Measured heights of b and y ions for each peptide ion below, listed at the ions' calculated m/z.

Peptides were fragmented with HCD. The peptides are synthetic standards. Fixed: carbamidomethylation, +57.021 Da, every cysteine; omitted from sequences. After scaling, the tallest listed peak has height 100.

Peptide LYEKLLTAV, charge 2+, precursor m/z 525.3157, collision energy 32
118.09 / 100 y1
189.12 / 82 y2
277.15 / 44 b2
290.17 / 13 y3
403.26 / 4 y4
406.20 / 12 b3
431.26 / 2 b7^2
466.78 / 1 b8^2
516.34 / 4 y5
534.29 / 29 b4
644.43 / 20 y6
647.38 / 40 b5
760.46 / 18 b6
773.48 / 64 y7
861.51 / 20 b7
932.55 / 14 b8
936.54 / 28 y8

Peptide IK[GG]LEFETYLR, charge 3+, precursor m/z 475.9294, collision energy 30
175.12 / 19 y1
226.14 / 4 y3^2
276.66 / 7 y4^2
288.20 / 24 y2
356.23 / 12 b2
451.27 / 44 y3
469.31 / 6 b3
552.31 / 100 y4
598.36 / 30 b4
681.36 / 25 y5
745.42 / 24 b5
828.43 / 8 y6
874.47 / 6 b6
957.47 / 4 y7

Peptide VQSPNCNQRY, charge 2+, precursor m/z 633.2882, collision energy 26
228.13 / 54 b2
315.17 / 26 b3
338.18 / 3 y2
466.24 / 2 y3
476.21 / 22 y7^2
519.72 / 45 y8^2
542.75 / 4 b9^2
580.28 / 3 y4
583.75 / 10 y9^2
740.31 / 4 y5
854.36 / 4 y6
951.41 / 57 y7
1038.44 / 100 y8

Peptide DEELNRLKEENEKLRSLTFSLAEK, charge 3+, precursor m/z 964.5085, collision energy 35
147.11 / 100 y1
245.08 / 23 b2
276.16 / 66 y2
347.19 / 75 y3
374.12 / 21 b3
460.28 / 16 y4
487.20 / 4 b4
547.31 / 21 y5
628.81 / 7 b10^2
694.38 / 15 y6
696.91 / 9 y12^2
757.35 / 16 b6
795.42 / 8 y7
814.40 / 9 b13^2
818.46 / 8 y14^2
870.43 / 9 b7
870.94 / 7 b14^2
882.98 / 7 y15^2
947.50 / 8 y16^2
948.99 / 11 b15^2
992.51 / 6 b16^2
995.54 / 7 y9
998.53 / 14 b8
1049.05 / 7 b17^2
1099.57 / 15 b18^2
1127.57 / 11 b9
1151.64 / 7 y10
1173.11 / 22 b19^2
1216.62 / 34 b20^2
1273.17 / 22 b21^2
1308.69 / 35 b22^2
1373.21 / 33 b23^2